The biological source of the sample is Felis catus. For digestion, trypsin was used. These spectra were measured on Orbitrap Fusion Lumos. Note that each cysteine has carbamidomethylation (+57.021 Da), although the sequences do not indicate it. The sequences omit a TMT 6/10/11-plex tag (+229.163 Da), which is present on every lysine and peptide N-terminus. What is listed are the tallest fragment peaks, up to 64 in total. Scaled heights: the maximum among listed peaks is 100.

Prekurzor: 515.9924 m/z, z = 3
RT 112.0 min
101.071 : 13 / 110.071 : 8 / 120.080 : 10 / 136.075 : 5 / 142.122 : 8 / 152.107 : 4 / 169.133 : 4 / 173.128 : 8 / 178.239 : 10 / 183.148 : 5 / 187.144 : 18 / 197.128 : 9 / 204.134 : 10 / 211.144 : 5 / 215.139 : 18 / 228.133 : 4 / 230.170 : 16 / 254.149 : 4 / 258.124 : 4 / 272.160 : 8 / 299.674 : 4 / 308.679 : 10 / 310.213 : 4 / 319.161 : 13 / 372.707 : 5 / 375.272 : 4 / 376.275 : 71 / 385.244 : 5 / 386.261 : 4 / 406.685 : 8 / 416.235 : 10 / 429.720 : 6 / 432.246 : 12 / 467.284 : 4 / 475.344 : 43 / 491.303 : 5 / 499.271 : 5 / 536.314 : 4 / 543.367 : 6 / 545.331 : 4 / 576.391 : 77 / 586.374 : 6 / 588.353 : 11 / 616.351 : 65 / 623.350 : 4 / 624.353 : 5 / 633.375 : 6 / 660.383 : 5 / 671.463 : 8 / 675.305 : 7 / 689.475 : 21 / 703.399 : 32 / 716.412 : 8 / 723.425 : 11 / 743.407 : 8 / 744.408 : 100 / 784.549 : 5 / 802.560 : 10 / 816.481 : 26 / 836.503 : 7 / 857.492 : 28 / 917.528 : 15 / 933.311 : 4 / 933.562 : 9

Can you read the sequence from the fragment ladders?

Since the precursor at m/z 515.9924 has charge 3+, its neutral mass is 1544.955 Da.

y ions in order from the C-terminus, measured from water plus a proton (19.018):
y1 376.275: +357.257 = K(+229.16)
y2 475.344: +99.069 = V
y3 576.391: +101.047 = T
y4 689.475: +113.084 = L/I
y5 802.560: +113.085 = L/I
How far from the last y ion to MH+? 743.40 = residues not identified by this step

The b ladder begins at 1.007 (a proton) and is read from the N-terminus:
b(n) 416.235: +415.228 = a gap (could be W, or A + D, or E + G, after taking off the terminal +229.16, in either order)
b(n) 616.351: +200.116 = a gap (could be L/I + S, or T + V, in either order)
b(n) 744.408: +128.057 = Q
b(n) 857.492: +113.084 = L/I

What the steps support is {415.228}{200.116}QLLTVK; they leave the rest open. L = Leu or Ile.

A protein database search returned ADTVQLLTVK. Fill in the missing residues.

The gap of 415.228 is (+229.16)-AD, calculated 415.227.
The gap of 200.116 is TV, calculated 200.116.
The whole peptide comes to 1544.954 Da, against 1544.955 measured.

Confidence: almost certain, 99%
Peak identities: 101.071: Imm-Q; 187.144: int. LT-28; 197.128: int. LT-18; 215.139: int. LT; 228.133: int. VQ; 230.170: tag ion; 376.275: y(1); 416.235: b(2); 475.344: y(2); 499.271: b(3)-18; 576.391: y(3); 588.353: a(4); 616.351: b(4); 671.463: y(4)-18; 689.475: y(4); 716.412: a(5); 744.408: b(5); 784.549: y(5)-18; 802.560: y(5); 857.492: b(6)